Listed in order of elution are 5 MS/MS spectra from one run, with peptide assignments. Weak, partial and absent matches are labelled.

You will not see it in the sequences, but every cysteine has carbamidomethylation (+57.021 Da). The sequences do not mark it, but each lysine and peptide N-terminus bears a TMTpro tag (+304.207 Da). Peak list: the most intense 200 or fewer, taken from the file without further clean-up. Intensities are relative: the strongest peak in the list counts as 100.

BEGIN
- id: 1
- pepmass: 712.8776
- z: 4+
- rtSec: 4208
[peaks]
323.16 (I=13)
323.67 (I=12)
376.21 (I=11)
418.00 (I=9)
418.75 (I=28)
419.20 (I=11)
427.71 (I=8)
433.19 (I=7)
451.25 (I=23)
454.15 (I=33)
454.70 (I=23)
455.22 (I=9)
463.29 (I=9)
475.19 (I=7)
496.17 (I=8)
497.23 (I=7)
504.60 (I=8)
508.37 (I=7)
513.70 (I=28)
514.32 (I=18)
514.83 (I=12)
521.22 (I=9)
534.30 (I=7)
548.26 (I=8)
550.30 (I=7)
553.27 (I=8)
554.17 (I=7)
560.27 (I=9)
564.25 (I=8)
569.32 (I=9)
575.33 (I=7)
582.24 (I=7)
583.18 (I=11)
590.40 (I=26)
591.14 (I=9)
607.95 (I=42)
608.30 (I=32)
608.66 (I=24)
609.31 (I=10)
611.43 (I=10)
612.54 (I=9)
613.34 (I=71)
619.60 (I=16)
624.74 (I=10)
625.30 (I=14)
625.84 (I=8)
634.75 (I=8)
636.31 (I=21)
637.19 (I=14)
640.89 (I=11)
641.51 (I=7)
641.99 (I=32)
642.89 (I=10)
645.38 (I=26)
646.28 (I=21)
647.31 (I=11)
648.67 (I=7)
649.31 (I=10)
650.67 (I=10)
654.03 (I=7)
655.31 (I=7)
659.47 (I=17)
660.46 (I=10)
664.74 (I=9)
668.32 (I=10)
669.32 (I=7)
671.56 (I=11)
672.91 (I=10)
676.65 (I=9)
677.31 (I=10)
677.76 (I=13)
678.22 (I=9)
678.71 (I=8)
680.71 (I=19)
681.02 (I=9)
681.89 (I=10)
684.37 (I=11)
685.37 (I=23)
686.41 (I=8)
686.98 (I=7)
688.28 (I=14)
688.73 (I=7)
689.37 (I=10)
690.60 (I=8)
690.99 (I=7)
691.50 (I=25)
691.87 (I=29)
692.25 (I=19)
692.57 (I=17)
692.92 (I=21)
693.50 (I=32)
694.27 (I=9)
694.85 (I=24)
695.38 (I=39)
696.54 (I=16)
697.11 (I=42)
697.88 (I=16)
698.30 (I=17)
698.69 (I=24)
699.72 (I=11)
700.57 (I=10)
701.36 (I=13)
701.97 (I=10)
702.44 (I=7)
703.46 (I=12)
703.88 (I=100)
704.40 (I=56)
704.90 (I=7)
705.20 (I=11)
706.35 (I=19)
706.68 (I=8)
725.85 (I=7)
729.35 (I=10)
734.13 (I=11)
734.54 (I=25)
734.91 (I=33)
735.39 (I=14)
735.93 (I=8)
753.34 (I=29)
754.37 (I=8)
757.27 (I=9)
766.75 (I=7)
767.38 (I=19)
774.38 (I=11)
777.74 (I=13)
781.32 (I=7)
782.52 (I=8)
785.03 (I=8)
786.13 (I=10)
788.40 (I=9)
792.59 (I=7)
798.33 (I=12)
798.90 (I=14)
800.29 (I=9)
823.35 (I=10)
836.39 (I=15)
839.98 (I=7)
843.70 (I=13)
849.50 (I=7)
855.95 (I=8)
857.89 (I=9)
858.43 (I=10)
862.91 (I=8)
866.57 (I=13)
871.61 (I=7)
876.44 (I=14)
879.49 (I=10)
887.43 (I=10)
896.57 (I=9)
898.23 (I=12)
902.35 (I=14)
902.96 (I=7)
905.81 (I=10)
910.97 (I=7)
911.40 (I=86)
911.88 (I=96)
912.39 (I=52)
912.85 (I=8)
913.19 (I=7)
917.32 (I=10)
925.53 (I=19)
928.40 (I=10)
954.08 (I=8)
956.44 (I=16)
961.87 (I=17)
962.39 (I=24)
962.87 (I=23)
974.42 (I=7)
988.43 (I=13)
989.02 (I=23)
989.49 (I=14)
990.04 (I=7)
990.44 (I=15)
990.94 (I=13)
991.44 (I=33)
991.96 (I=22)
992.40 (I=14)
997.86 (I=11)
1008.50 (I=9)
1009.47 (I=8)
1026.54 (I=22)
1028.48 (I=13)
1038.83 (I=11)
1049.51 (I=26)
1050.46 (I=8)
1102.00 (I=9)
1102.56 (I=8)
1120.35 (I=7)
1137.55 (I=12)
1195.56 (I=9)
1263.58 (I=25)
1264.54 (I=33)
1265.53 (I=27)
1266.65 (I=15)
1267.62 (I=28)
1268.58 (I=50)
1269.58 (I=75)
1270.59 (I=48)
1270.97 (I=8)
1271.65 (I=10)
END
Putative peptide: LTAYTATPEAIYGTSHVAISPSHR picked at isotope +1 (0.99)
Modified residues: only the fixed ones
Matched peaks:
y4 496.17
y5 583.18
b3 590.40
y17+++ 607.95
y18+++ 641.99
y13++ 706.35
y7 767.38
y8-NH3 849.50
y16++ 862.91
y8 866.57
y17++ 911.88
b6 925.53
b16++ 991.44
b7 1026.54
b22++ 1268.58

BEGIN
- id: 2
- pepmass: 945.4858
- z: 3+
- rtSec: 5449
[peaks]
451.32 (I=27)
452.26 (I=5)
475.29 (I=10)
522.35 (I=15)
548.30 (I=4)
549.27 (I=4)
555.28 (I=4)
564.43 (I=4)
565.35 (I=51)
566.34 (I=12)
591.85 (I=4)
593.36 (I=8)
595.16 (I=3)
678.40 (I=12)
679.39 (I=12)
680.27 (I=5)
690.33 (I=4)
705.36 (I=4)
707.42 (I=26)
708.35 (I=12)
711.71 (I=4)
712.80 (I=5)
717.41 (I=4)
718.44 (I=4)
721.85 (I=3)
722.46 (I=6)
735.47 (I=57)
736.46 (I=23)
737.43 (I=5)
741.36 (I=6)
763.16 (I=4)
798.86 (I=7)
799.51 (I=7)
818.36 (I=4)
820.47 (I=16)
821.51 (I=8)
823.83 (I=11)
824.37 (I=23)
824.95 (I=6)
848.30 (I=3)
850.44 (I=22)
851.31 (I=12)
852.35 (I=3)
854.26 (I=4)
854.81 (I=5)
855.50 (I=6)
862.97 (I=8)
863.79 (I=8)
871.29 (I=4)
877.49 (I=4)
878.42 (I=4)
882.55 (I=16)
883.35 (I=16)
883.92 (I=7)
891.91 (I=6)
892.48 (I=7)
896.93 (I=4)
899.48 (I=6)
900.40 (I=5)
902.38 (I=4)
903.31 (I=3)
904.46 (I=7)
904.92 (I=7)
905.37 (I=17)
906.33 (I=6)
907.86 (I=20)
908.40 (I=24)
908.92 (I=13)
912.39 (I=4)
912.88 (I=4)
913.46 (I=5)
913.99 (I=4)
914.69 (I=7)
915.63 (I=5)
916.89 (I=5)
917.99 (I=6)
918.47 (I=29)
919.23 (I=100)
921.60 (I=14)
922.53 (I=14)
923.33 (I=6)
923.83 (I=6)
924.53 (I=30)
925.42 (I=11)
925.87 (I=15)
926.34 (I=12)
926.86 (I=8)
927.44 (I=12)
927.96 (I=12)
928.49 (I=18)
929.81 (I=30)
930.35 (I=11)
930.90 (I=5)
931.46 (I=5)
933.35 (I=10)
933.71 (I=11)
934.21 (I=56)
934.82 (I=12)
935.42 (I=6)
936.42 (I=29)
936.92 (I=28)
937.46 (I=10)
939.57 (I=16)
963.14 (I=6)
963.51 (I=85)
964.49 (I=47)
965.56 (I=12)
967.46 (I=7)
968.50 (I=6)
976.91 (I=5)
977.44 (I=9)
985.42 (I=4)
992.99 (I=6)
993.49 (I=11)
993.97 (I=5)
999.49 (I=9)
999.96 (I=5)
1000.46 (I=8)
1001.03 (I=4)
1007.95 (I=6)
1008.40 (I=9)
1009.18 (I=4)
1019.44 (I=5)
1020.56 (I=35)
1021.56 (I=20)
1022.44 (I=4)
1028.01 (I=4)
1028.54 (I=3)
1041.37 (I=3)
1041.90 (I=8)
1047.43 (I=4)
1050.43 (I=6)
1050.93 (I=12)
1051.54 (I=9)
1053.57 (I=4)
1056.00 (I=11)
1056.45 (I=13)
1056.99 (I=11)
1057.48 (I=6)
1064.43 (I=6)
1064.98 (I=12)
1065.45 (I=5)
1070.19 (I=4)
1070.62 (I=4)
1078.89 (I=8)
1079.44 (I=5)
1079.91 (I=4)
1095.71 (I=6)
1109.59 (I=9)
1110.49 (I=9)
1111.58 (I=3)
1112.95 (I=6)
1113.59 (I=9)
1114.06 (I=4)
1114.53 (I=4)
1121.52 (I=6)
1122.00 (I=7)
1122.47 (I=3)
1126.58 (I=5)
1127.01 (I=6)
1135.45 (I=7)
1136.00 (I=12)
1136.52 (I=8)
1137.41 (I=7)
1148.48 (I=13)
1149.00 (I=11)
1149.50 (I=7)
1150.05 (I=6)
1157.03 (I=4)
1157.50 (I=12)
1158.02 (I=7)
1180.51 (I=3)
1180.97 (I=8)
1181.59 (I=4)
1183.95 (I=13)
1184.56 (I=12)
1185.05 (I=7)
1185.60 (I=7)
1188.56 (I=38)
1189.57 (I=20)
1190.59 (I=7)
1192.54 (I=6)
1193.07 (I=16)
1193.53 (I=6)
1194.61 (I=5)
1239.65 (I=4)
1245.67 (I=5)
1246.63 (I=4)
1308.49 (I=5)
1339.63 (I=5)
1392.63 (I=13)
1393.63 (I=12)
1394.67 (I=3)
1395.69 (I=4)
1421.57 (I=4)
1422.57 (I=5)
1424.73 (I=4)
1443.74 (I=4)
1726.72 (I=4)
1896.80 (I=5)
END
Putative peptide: GIGM(ox)GNIGPAGM(diox)GMEGIGFGINK (0.50); else GIGM(ox)GNIGPAGMGM(diox)EGIGFGINK (0.40)
Matched peaks for the first candidate:
y1 451.32
y1 iso1 452.26
b2 475.29
y2 565.35
y2 iso1 566.34
y3 678.40
y4 735.47
y13++ 824.37
b6 850.44
b6 iso1 851.31
y5 882.55
y15++ 907.86
y16++ 936.42
y6 939.57
b7 963.51
b7 iso1 964.49
b18++ 977.44
y17++ 993.49
b8 1020.56
b8 iso1 1021.56
y8 1109.59
b10 1188.56
b10 iso1 1189.57
b22++ 1193.07
b11 1245.67
b11 iso1 1246.63

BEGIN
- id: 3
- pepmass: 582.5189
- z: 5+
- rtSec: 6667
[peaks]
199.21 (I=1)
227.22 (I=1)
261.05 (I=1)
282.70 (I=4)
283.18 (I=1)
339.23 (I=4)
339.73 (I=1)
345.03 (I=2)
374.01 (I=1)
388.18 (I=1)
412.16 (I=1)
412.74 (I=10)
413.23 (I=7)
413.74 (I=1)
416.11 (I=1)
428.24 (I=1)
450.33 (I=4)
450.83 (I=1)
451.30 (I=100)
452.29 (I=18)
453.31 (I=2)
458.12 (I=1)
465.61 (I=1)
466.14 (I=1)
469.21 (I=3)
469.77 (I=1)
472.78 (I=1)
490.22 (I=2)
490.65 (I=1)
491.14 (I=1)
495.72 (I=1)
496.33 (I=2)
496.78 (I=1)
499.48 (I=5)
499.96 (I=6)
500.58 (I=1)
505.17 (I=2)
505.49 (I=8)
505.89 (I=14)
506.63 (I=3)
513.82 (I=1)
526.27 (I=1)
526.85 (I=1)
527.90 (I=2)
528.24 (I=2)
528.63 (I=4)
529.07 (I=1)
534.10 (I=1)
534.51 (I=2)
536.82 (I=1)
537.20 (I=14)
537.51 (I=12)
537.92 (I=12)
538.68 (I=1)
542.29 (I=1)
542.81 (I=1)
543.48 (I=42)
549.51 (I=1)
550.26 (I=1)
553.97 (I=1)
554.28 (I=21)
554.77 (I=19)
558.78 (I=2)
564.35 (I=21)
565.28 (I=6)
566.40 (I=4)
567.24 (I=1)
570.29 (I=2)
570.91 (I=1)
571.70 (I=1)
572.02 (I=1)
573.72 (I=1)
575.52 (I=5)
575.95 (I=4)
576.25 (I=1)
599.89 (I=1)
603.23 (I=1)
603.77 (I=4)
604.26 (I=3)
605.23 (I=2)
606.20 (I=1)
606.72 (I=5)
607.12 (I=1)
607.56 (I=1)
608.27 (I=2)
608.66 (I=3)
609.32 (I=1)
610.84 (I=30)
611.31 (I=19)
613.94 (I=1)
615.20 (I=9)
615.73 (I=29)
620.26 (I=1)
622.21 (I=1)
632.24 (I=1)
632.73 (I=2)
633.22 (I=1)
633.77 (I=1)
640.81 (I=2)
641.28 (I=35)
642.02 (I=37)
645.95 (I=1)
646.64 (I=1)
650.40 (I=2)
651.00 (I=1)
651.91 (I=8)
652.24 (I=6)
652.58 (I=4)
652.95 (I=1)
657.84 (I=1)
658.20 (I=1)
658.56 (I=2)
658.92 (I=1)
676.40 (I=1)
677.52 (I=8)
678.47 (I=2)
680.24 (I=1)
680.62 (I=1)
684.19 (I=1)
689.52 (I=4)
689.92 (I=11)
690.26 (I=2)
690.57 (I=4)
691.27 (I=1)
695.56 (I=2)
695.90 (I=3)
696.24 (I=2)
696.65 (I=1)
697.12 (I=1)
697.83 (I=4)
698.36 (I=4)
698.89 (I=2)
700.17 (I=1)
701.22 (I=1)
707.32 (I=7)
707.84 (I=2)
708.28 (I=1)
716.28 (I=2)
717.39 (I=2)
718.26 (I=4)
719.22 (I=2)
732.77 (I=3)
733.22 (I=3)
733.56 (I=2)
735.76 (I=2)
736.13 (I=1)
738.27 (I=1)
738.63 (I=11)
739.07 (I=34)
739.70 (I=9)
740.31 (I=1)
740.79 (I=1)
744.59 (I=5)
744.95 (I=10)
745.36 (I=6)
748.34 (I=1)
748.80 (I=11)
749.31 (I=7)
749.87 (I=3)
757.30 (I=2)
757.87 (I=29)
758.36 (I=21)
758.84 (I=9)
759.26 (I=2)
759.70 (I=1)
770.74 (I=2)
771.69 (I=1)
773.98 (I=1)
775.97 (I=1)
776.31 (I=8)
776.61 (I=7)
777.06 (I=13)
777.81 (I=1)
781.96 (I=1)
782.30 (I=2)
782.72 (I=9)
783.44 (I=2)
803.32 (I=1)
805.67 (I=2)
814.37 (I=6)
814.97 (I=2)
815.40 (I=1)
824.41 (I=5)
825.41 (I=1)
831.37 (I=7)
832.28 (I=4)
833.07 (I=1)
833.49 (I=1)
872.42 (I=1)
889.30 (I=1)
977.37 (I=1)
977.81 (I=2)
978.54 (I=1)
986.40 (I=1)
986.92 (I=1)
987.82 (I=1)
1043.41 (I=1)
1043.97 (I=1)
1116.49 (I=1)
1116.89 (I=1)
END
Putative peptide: IITHPNFN(deam)GNTLDNDIM(ox)LIK (0.70); else IITHPN(deam)FNGNTLDNDIM(ox)LIK (0.20)
Matched peaks for the first candidate:
y4++ 412.74
y1 451.30
y1 iso1 452.29
y2 564.35
y2 iso1 565.28
y8++ 641.28
y3 677.52
y3 iso1 678.47
y10++ or b11-H2O++ 748.80
b11++ 757.87
y4 824.41
y4 iso1 825.41

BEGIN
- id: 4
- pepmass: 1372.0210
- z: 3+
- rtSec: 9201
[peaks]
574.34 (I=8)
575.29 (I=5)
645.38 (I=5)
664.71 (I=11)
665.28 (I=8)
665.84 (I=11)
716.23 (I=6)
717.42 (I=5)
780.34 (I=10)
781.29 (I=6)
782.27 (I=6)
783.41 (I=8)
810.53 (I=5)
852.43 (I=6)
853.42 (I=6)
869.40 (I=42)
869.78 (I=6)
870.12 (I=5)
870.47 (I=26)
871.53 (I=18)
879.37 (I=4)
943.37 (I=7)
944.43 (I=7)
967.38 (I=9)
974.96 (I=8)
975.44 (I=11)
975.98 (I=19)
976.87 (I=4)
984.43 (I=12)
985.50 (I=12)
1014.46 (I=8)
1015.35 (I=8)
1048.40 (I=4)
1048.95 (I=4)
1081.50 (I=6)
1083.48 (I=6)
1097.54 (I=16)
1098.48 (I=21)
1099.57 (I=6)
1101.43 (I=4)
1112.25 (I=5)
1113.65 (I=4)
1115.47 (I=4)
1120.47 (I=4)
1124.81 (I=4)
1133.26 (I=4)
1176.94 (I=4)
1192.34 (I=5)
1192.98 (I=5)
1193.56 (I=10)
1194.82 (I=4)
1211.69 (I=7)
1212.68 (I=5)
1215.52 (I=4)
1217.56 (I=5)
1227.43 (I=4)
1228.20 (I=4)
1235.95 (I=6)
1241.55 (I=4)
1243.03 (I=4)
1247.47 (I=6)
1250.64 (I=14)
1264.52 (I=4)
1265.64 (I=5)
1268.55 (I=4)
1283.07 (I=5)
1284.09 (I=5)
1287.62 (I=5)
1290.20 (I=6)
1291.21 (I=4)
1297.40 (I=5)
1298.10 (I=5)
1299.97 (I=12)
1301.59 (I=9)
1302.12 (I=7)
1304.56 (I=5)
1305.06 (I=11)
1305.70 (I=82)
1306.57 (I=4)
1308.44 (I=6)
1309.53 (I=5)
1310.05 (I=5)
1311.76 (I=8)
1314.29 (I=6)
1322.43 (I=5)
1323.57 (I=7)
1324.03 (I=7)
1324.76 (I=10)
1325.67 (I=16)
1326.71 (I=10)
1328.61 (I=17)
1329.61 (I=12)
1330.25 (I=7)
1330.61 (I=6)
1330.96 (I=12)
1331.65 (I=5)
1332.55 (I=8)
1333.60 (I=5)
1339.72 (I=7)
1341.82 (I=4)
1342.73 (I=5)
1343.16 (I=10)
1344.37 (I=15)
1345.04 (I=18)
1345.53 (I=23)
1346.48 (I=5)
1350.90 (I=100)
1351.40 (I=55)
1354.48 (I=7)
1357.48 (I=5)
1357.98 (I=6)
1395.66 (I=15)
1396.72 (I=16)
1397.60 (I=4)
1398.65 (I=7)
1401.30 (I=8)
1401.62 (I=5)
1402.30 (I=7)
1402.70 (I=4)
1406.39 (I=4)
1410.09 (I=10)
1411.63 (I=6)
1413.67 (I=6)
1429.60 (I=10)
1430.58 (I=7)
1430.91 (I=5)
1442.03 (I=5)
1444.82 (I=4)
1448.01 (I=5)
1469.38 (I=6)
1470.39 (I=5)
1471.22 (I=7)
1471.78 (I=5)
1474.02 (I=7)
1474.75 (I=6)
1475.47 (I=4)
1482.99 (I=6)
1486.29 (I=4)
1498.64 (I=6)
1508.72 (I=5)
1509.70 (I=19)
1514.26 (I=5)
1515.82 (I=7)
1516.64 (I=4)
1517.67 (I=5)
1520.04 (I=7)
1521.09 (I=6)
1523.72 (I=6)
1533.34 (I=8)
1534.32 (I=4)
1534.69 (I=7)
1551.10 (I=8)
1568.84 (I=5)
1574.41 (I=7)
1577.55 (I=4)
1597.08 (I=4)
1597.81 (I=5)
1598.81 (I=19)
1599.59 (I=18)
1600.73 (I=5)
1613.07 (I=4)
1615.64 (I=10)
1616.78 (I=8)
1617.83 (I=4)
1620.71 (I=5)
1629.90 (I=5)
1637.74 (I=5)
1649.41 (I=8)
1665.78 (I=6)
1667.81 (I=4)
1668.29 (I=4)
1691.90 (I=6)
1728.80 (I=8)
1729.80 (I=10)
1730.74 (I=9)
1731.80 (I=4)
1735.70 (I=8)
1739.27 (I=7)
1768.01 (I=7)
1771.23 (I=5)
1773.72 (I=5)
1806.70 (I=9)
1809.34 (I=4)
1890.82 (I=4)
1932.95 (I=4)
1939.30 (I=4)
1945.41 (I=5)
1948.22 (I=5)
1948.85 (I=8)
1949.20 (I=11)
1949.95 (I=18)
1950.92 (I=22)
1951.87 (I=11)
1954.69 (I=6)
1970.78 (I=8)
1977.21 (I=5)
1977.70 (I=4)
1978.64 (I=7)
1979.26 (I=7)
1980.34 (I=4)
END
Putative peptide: EM(ox)AQYASNITSVLCQFPSQQIANILDSHAATLNR picked at isotope +2 (0.85)
Modified residues: oxidation on M2
Matched peaks:
y5 574.34
y6 645.38
b4 780.34
b4 iso1 781.29
y8 869.40
b5 943.37
y9-NH3 967.38
y18++ 975.44
y9 984.43
b6 1014.46
y10 1097.54
b7 1101.43
y11-NH3 1193.56
b8 1215.52
y12 1324.76
b9 1328.61
b9 iso1 1329.61
y13 1395.66
b10 1429.60
b10 iso1 1430.58
b12-NH3 1598.81
b12 1615.64
b12 iso1 1616.78
b13 1728.80
b13 iso1 1729.80
y18 1949.20

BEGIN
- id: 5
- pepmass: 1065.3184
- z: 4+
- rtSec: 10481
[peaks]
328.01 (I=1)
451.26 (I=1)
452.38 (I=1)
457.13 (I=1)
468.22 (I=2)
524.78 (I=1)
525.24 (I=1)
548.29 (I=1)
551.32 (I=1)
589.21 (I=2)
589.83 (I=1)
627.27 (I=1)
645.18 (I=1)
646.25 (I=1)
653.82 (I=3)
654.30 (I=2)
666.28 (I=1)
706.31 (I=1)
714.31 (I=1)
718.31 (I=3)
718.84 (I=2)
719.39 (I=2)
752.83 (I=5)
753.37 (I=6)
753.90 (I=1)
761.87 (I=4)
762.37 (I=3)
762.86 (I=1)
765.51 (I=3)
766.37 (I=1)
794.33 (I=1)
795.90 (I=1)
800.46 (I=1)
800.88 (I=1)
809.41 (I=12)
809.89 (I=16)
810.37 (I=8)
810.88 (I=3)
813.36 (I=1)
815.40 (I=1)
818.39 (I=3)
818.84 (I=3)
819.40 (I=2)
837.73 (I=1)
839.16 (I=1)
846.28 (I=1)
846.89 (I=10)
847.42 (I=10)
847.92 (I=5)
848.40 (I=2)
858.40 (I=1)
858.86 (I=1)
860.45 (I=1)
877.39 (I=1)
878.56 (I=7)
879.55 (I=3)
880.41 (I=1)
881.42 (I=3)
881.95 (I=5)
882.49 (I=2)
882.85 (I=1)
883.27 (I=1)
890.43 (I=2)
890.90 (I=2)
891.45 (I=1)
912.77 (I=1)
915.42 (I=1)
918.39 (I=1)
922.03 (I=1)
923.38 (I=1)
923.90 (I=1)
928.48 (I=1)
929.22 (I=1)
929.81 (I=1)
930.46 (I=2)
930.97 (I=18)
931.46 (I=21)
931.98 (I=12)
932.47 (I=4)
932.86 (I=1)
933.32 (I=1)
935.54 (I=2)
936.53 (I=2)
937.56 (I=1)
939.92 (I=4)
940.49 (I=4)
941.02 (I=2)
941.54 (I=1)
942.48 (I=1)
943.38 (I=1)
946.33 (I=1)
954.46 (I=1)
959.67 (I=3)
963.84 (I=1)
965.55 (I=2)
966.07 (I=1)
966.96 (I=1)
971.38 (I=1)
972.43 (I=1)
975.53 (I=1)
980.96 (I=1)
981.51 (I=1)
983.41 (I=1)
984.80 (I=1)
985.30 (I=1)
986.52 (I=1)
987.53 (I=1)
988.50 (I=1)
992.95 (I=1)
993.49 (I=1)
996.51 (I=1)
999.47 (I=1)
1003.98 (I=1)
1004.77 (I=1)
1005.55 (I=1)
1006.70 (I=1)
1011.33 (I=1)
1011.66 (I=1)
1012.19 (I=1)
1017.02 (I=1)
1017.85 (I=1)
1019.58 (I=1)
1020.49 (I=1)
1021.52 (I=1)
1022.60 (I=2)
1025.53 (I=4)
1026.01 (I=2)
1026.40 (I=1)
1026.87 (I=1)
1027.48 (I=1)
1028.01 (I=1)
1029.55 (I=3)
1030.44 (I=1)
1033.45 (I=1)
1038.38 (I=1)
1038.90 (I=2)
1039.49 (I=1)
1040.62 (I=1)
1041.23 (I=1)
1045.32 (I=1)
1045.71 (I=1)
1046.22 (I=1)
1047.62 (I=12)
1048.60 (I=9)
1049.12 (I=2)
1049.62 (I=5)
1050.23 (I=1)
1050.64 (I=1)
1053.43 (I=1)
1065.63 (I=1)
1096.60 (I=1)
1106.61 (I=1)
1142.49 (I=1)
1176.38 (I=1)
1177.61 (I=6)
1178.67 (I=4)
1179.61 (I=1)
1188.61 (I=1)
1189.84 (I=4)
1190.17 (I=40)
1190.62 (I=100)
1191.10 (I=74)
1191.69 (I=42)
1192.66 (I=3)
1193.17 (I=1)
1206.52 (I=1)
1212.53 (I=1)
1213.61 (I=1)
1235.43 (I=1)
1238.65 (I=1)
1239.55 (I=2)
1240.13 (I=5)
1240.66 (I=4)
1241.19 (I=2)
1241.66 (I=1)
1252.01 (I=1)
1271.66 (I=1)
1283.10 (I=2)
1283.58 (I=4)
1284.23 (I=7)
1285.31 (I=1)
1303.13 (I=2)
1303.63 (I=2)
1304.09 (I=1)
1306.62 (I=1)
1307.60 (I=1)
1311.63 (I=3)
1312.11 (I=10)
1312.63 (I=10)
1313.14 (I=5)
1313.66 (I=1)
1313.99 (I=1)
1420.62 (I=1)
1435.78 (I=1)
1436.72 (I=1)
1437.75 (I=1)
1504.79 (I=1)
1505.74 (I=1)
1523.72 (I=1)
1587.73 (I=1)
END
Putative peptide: FVDVLGLEEESLGSVPAPACALLLLFPLTAQHENFR picked at isotope +1 (0.45); else FVDVLGLEEESLGSVPAPACALLLLFPLTAQHEN(deam)FR (0.35); else FVDVLGLEEESLGSVPAPACALLLLFPLTAQ(deam)HENFR (0.10)
Matched peaks for the first candidate:
b4 765.51
b4 iso1 766.37
b13++ 846.89
b5 878.56
b5 iso1 879.55
b6 935.54
b8 1177.61
b8 iso1 1178.67
y21++ 1190.62
y22++ 1239.55
y24++ 1312.11

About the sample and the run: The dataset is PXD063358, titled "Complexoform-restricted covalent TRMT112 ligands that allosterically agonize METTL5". Sample source (organism): Homo sapiens. Experimental condition: strain: Ramos; material: cells; extract: streptavidin enrichment of probe-labelled proteins (protein-directed ABPP); method: TMT multiplex, MS3, Orbitrap; multiplexed conditions: DMSO or competitors FWG-1A, FWG-1B, FWG-2A, FWG-2B (50 µM, 3 h) followed by alkyne probes FWG-3A, FWG-3B, FWG-4A, FWG-4B (10 µM, 1 h); fraction: 10. The peptides result from digestion with trypsin. The fragmentation method was CID. Low-resolution MS/MS; allow 0.5 m/z on fragment masses.